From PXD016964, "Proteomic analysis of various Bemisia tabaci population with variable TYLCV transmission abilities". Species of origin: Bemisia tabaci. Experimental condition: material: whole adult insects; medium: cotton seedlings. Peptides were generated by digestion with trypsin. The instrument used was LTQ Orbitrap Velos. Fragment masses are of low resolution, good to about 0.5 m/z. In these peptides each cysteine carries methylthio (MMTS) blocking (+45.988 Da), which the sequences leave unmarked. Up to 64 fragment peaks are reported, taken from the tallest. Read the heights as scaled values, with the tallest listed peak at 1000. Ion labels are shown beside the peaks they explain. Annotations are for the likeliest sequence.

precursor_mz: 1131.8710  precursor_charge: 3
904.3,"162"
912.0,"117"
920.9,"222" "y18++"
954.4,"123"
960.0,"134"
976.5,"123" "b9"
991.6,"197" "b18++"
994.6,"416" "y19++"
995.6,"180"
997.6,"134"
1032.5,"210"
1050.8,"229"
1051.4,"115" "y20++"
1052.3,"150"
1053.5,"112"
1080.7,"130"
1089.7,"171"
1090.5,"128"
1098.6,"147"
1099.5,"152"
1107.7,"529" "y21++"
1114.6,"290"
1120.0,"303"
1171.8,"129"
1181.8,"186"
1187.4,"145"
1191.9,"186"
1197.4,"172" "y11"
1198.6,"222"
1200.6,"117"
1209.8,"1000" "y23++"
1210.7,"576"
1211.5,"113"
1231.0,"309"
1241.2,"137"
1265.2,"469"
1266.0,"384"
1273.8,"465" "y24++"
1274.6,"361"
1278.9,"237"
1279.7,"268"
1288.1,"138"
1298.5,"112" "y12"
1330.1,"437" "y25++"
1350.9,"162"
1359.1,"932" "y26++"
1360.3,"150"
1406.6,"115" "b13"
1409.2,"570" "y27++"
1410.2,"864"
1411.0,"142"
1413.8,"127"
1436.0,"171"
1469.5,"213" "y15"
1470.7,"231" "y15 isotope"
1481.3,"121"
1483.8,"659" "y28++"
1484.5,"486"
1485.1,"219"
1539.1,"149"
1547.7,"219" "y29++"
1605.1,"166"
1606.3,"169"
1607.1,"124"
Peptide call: LADQCTGLQGFLIFHSFGGGTGSGFTSLLMER
Posterior probability: 0.99
Competing matches: none found
Calculated mass: 3392.5992 Da; Precursor error: -2.4 ppm; Explained intensity: 40%; Bonds covered: 15 of 31; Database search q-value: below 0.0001; Observed mass: 3392.591 Da